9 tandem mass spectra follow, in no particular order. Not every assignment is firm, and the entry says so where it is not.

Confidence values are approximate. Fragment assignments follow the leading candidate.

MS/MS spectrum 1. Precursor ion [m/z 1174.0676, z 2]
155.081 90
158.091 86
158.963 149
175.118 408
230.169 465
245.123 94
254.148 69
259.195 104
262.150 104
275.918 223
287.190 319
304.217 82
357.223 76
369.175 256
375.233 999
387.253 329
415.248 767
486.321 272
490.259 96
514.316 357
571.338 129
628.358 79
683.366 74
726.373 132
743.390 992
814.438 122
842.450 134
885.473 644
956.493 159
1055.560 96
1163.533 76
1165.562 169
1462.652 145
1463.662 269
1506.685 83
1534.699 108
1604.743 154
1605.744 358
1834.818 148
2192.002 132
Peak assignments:
internal PG: 155.081
y1-NH3: 158.091
y1: 175.118
whole tag: 230.169
y2-NH3: 245.123
internal PGV: 254.148
a1: 259.195
y2: 262.150
b1: 287.190
y3-H2O: 357.223
internal PGVD: 369.175
y3: 375.233
a2: 387.253
b2: 415.248
a3: 486.321
y4: 490.259
b3: 514.316
b4: 571.338
b5: 628.358
y7-NH3: 726.373
b6: 743.390
y8: 814.438
b7: 842.450
y9: 885.473
b8: 956.493
b9: 1055.560
y11: 1163.533
p-NH3^2: 1165.562
b12: 1462.652
b14: 1604.743
Best match: (tmt)-GQVGGDVNVEM(diox)DAAPGVDLSR
Confidence in the match: 0.85

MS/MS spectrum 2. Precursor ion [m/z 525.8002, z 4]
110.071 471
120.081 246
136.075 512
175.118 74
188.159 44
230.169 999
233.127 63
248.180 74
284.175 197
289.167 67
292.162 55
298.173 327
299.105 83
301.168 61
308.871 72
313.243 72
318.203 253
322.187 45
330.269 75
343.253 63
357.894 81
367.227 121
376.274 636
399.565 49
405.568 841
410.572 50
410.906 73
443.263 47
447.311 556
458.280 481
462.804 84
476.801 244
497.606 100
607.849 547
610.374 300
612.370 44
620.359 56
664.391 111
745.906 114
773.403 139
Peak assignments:
imm(H): 110.071
imm(F): 120.081
imm(Y): 136.075
whole tag: 230.169
b3-H2O^2: 289.167
b3^2: 298.173
b4^3: 318.203
b1: 343.253
b5^3: 367.227
y1: 376.274
b6^3: 405.568
b7^3: 443.263
y2: 447.311
b2: 458.280
b4^2: 476.801
b8^3: 497.606
b6^2: 607.849
y3: 610.374
internal K(tmt)FD: 620.359
b7^2: 664.391
b8^2: 745.906
y4: 773.403
Best match: (tmt)-LDHK(tmt)FDLM(diox)YAK(tmt)
Confidence in the match: 0.90

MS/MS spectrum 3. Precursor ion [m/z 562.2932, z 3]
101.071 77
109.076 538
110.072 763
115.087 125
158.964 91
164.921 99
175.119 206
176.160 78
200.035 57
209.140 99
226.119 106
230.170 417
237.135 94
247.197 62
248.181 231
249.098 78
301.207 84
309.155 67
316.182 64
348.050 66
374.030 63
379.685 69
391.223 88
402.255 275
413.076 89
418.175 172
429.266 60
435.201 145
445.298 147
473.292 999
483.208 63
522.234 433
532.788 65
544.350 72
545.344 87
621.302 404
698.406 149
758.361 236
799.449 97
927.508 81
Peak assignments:
imm(Q): 101.071
imm(H): 110.072
y1: 175.119
internal HV-CO: 209.140
internal PQ: 226.119
whole tag: 230.170
internal HV: 237.135
b1: 301.207
y6^2: 379.685
b2: 402.255
y3-NH3: 418.175
y3: 435.201
a3: 445.298
b3: 473.292
y4: 522.234
b8^2: 532.788
y5: 621.302
b5: 698.406
y6: 758.361
b6: 799.449
b7: 927.508
Best match: (tmt)-ATAPQTQHVSP(ox)M(ox)R
Confidence in the match: 0.75

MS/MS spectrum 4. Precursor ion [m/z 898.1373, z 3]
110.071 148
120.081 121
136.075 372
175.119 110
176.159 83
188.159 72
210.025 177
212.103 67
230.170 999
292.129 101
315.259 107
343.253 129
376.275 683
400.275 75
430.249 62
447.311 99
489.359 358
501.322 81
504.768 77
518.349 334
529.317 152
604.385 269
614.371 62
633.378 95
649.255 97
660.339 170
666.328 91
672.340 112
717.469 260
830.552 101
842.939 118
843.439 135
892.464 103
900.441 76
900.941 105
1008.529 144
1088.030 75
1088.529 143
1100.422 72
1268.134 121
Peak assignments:
imm(H): 110.071
imm(F): 120.081
whole tag: 230.170
a1: 315.259
b1: 343.253
y1: 376.275
b2: 400.275
y2: 447.311
a3: 501.322
b3: 529.317
y13^2: 843.439
p-NH3^3: 892.464
Best match: (tmt)-LGEHNINVLEGNEQFVNSAK(tmt) plus a sodium ion in place of a proton (+21.982 Da), site not determined
Confidence in the match: 0.40
Not ruled out: (tmt)-LADFGTC(cam)M(ox)K(tmt)MNK(tmt)EGMVR picked at isotope +1 (0.20)

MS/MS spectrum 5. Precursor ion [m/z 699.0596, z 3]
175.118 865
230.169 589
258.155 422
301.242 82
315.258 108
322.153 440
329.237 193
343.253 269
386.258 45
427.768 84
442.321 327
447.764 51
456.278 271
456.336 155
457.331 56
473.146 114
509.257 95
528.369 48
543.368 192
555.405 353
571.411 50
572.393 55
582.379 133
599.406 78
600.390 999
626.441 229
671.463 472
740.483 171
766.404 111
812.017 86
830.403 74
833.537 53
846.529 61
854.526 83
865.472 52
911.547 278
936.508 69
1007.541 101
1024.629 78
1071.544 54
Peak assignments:
y1: 175.118
whole tag: 230.169
y2-CH4SO: 258.155
a1: 301.242
y2: 322.153
b1: 329.237
b2: 442.321
internal VK(tmt): 457.331
y3: 473.146
internal K(tmt)C(triox): 509.257
internal AVK(tmt): 528.369
b3: 555.405
internal AAVK(tmt): 599.406
b4: 626.441
b5: 740.483
y4-CH4SO: 766.404
b12^2: 812.017
y4: 830.403
b6: 854.526
y5-CH4SO: 865.472
b7: 911.547
y6-CH4SO: 936.508
y7-CH4SO: 1007.541
b8: 1024.629
y7: 1071.544
Best match: (tmt)-VLIANNGIAAVK(tmt)C(triox)M(ox)R
Confidence in the match: 0.90

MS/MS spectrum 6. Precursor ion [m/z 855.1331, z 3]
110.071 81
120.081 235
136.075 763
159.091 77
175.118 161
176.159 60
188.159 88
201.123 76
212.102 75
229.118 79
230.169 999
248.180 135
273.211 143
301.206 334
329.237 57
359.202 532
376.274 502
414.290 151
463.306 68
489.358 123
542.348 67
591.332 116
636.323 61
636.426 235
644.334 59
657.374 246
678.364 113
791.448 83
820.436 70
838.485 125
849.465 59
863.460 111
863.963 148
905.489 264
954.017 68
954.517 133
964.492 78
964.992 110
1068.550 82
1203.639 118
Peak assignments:
imm(F): 120.081
imm(Y): 136.075
internal LS: 201.123
whole tag: 230.169
a1: 273.211
b1: 301.206
y1: 376.274
b2: 414.290
y2: 489.358
b3: 542.348
y3: 636.426
b4: 657.374
b5: 820.436
y5: 838.485
p-NH3^3: 849.465
y14^2: 954.017
y14^2+i: 954.517
Best match: (tmt)-AIQDYLSTQLLLDSDFLK(tmt) with a sodium ion in place of a proton (+21.982 Da) (unlocalised)
Confidence in the match: 0.90

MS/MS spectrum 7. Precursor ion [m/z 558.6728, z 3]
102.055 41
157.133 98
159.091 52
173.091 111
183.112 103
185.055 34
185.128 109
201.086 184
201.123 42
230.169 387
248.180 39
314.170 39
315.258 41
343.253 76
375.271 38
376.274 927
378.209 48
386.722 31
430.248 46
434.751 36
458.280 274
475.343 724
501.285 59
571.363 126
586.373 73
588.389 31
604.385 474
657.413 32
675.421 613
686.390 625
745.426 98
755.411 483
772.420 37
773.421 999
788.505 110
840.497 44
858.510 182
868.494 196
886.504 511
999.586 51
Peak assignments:
imm(E): 102.055
internal IA-CO: 157.133
internal AE-CO: 173.091
internal SI-H2O: 183.112
internal IA: 185.128
internal AE: 201.086
internal SI: 201.123
whole tag: 230.169
internal IAE: 314.170
a1: 315.258
b1: 343.253
y1: 376.274
b2: 458.280
y2: 475.343
b3: 571.363
y3-H2O: 586.373
y3: 604.385
y4-H2O: 657.413
y4: 675.421
b4: 686.390
a5: 745.426
b5-H2O: 755.411
b5: 773.421
y5: 788.505
a6: 858.510
b6-H2O: 868.494
b6: 886.504
b7: 999.586
Best match: (tmt)-LDLDSIIAEVK(tmt)
Confidence in the match: 0.99

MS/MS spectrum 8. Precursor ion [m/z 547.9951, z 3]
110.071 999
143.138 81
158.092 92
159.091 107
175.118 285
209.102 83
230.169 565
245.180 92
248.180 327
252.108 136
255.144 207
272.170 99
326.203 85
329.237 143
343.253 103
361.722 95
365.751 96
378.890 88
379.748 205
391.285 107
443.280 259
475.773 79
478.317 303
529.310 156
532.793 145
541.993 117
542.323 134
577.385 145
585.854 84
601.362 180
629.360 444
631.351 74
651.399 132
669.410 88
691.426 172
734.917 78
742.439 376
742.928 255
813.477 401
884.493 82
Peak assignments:
y1-NH3: 158.092
imm(W): 159.091
y1: 175.118
whole tag: 230.169
y2-NH3: 255.144
y2: 272.170
b3^2: 379.748
b5^2: 529.310
p-H2O^3: 541.993
p-NH3^3: 542.323
b6^2: 585.854
y7: 884.493
Best match: (tmt)-GNK(tmt)PW(ox)ISLPR
Confidence in the match: 0.60
Not ruled out: (tmt)-GNK(tmt)P(ox)WISLPR (0.05)

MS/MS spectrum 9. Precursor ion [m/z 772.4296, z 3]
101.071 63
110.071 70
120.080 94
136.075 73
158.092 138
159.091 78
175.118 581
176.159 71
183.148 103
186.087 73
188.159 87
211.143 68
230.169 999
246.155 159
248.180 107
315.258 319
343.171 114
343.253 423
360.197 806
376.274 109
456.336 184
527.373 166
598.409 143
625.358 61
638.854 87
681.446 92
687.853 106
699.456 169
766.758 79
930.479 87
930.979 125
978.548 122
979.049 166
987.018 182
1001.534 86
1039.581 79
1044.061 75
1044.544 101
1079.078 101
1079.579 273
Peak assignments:
imm(Q): 101.071
y1-NH3: 158.092
y1: 175.118
internal PI-CO: 183.148
internal NA: 186.087
internal PI: 211.143
whole tag: 230.169
y2: 246.155
a1: 315.258
y3-NH3: 343.171
b1: 343.253
y3: 360.197
b2: 456.336
b3: 527.373
b4: 598.409
b5-H2O: 681.446
b5: 699.456
p-NH3^3: 766.758
y17^2: 930.479
y17^2+i: 930.979
y18^2: 987.018
y9: 1039.581
Best match: (tmt)-IIAATIENAQPILQIDNAR with a sodium ion in place of a proton (+21.982 Da); the site is not settled
Confidence in the match: 0.90

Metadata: The origin of the sample is Mus musculus. The protease here was trypsin. The measurements used Q Exactive Plus as the mass spectrometer and HCD for fragmentation.